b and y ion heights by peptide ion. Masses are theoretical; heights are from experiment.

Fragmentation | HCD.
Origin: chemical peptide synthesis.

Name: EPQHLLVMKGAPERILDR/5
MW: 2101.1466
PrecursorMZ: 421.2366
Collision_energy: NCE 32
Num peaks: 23
175.119 31 y1
290.146 2 y2
300.175 6 y7+++
336.711 5 y5++
385.560 9 y10+++
401.233 3 y6++
403.230 4 y3
409.232 8 b7++
429.240 10 y11+++
449.759 27 y7++
462.262 14 y12+++
485.277 10 y8++
499.957 6 y13+++
513.788 100 y9++
516.314 4 y4
537.652 4 y14+++
538.800 1 b9++
577.836 55 y10++
583.338 3 y15+++
643.356 26 y11++
692.890 5 y12++
749.432 2 y13++
805.974 1 y14++

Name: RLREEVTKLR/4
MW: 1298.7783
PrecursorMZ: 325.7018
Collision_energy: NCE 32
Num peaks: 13
175.119 31 y1
213.650 6 b3++
259.176 1 y4++
270.192 4 b2
278.172 19 b4++
288.203 66 y2
342.693 100 b5++
392.227 10 b6++
416.298 21 y3
442.751 5 b7++
506.799 3 b8++
517.346 9 y4
684.379 1 b5

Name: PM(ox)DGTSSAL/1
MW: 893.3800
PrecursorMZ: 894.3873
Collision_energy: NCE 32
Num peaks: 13
203.139 4 y2
245.095 98 b2
290.171 3 y3
360.122 100 b3
377.203 4 y4
417.144 40 b4
518.192 40 b5
535.272 2 y6
605.224 21 b6
650.299 10 y7
692.256 13 b7
763.293 17 b8
797.335 5 y8

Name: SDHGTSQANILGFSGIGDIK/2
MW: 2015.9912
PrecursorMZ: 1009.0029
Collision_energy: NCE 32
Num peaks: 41
147.113 38 y1
260.197 100 y2
340.125 56 b3
375.224 13 y3
397.147 40 b4
432.245 62 y4
498.194 41 b5
506.228 4 b10++
545.329 15 y5
562.770 3 b11++
585.226 17 b6
591.281 3 b12++
602.351 36 y6
664.815 2 b13++
689.383 57 y7
708.331 1 b14++
713.285 31 b7
736.842 3 b15++
760.409 1 y15++
784.322 32 b8
836.451 20 y8
879.408 1 b18++
893.473 79 y9
898.365 48 b9
907.973 30 y18++
1006.557 51 y10
1011.449 49 b10
1119.641 13 y11
1124.533 30 b11
1181.555 14 b12
1233.684 19 y12
1304.721 20 y13
1328.623 11 b13
1432.779 8 y14
1472.676 6 b15
1519.812 14 y15
1585.760 6 b16
1620.859 7 y16
1642.782 2 b17
1677.881 14 y17
1757.809 9 b18

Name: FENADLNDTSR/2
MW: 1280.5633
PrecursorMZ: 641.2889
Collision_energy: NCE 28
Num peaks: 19
175.119 4 y1
262.151 7 y2
277.118 87 b2
363.199 19 y3
391.161 35 b3
446.212 1 y8++
462.198 13 b4
478.226 17 y4
503.233 9 y9++
567.755 3 y10++
577.225 10 b5
592.269 54 y5
690.309 3 b6
705.353 47 y6
804.352 1 b7
820.380 75 y7
891.417 40 y8
1005.460 100 y9
1134.502 9 y10

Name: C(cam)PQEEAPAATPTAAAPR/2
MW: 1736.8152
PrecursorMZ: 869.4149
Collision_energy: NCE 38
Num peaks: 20
175.119 2 y1
258.091 7 b2
272.172 8 y2
343.209 4 y3
386.149 26 b3
414.246 4 y4
485.283 3 y5
515.192 12 b4
586.331 1 y6
644.234 9 b5
683.383 22 y7
715.272 4 b6
784.431 9 y8
855.468 9 y9
926.505 7 y10
1023.558 100 y11
1094.595 30 y12
1223.638 19 y13
1352.680 11 y14
1480.739 3 y15